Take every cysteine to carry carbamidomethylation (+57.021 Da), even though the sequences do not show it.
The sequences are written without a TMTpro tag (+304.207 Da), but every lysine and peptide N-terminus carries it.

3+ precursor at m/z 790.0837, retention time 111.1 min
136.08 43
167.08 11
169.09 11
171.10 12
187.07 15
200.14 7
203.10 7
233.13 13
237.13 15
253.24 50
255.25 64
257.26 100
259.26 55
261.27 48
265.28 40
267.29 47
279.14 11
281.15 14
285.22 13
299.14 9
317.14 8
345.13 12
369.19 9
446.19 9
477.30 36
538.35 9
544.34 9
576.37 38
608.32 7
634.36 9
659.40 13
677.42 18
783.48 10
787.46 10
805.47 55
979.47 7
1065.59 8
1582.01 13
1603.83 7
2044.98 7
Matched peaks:
* 477.30 = b2 +TA
* 576.37 = b3 +V
* 677.42 = b4 +T
* 805.47 = b5 +Q
* 1065.59 = b7 +PY
* 187.07 = y2-NH3
* 659.40 = b4-H2O
* 787.46 = b5-H2O
* 446.19 = internal-NTTE
* 136.08 = imm(Y)
Leading candidate: TAVTQPYVGTNTTENLAVAN (confidence 90%)
Theoretical neutral mass: 2367.2243 Da
Error: +2.1 ppm
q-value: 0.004
Precursor neutral mass: 2367.229 Da

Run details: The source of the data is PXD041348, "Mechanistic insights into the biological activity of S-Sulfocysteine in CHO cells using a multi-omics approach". The sample analysed here came from Cricetulus griseus. Experimental condition: run type: fraction series; strain: CHO-K1 GS; material: cells; extract: tryptic peptides, high pH reversed-phase fraction; fraction: fraction 2. Digested with trypsin. The data come from timsTOF Pro.